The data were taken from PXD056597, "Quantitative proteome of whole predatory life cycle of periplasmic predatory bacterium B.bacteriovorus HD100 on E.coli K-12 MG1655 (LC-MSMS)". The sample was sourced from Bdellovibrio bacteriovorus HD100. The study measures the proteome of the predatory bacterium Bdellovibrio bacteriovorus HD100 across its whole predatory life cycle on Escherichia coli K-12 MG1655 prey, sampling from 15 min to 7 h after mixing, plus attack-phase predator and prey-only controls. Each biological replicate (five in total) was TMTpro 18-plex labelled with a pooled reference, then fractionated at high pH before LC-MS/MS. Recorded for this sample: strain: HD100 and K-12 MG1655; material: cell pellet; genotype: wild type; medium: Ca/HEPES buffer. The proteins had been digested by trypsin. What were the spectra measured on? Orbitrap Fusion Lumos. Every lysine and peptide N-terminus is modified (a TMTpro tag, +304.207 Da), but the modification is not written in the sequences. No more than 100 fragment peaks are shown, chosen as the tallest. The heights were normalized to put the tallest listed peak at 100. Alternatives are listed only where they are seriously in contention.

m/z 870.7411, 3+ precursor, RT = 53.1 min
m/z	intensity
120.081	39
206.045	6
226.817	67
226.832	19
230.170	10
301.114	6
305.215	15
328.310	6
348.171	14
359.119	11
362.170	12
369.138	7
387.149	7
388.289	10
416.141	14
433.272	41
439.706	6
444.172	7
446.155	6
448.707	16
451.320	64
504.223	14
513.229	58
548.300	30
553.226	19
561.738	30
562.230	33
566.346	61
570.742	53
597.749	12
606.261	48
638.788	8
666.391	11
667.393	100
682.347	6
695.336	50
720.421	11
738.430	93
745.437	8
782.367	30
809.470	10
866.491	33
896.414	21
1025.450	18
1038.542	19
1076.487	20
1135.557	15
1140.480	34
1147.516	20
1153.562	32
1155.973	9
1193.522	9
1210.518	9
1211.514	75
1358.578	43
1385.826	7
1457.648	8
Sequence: QDM[Oxidation]SNEDAFVDGDGAATDK
Certainty: very high, 99%
Other possibilities: none found
Molecular formula: C95[13C]14H170N24[15N]4O43S
Cleavages seen: 17 of 18
From protein: Porin (Bd0425, Q6MQN6)
Location: 317-335
Matched peaks: 120.08 -> imm(F), 301.11 -> int GDGA, 305.22 -> cleaved tag, 359.12 -> int NED, 362.17 -> int FVD, 387.15 -> int VDGD, 433.27 -> b_1+, 451.32 -> y_1+, 548.30 -> b_2+, 566.35 -> y_2+, 667.39 -> y_3+, 695.34 -> b_3+, 720.42 -> y_4-H2O+, 738.43 -> y_4+, 782.37 -> b_4+, 809.47 -> y_5+, 866.49 -> y_6+, 896.41 -> b_5+, 1025.45 -> b_6+, 1038.54 -> y_8+, 1076.49 -> b_7-CH4SO+, 1135.56 -> y_9-H2O+, 1140.48 -> b_7+, 1147.52 -> b_8-CH4SO+, 1153.56 -> y_9+, 1211.51 -> b_8+, 1358.58 -> b_9+, 1457.65 -> b_10+